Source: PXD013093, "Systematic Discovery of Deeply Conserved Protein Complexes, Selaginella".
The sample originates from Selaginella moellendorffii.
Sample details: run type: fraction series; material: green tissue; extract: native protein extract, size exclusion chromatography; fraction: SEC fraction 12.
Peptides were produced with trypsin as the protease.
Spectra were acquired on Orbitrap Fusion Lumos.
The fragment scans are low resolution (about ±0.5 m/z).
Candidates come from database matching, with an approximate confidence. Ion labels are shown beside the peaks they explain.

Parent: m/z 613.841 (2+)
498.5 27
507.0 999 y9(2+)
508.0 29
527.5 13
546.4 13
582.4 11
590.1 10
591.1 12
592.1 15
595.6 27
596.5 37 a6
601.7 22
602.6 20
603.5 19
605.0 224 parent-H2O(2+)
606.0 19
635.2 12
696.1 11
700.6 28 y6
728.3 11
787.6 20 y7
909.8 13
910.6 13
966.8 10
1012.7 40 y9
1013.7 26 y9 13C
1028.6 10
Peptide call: LTPQSPEVISR (prob. 90%)
Molecular formula: C53H91N15O18